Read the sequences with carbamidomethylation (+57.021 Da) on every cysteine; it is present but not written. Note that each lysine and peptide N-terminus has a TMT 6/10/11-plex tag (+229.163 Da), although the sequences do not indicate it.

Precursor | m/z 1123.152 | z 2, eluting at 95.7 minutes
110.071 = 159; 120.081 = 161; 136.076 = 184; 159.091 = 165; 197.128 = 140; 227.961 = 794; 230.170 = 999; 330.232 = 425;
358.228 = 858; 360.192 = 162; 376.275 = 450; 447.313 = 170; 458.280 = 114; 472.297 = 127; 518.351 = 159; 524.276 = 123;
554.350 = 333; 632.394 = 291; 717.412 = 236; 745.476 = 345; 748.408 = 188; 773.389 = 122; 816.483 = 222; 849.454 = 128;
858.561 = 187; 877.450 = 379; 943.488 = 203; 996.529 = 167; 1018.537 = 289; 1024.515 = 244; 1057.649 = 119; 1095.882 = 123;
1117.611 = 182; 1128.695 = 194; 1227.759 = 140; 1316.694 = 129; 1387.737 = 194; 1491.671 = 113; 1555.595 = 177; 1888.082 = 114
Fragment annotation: y1 +K = 376.275, y2 +A = 447.313, y3 +A = 518.351, y4 +N = 632.394, y5 +I = 745.476, y6 +I = 858.561, y8 +QA = 1057.649, y9 +A = 1128.695, y10 +V = 1227.759, y16 = 1888.082, b1 +Q = 358.228, b3 +PV = 554.350, b4 +Y = 717.412, b5 +V = 816.483, b7 +SD = 1018.537, b8 +V = 1117.611, b10 +AQ = 1316.694, b11 +A = 1387.737, a1 = 330.232, PV internal = 197.128, PVY internal = 360.192, imm. Y = 136.076, whole tag = 230.170
Ranking:
  QPVYVSDVAQAIINAAK - 99%
Modifications: only the fixed ones
Formula: C96[13C]8H171N23[15N]2O29
Monoisotopic mass: 2244.2884 Da
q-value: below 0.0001

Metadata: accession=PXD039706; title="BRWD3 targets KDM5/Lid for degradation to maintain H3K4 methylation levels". Organism of origin: Drosophila melanogaster. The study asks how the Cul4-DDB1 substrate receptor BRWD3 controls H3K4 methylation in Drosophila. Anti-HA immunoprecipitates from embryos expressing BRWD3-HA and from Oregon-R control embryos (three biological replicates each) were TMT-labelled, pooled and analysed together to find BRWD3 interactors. Sample details: material: embryos; time: 18-24 h after egg laying; extract: anti-HA immunoprecipitation; mixed conditions: BRWD3-HA IP and Oregon-R control IP, 3 replicates each. Protease used: trypsin. These are HCD spectra acquired on Orbitrap Fusion.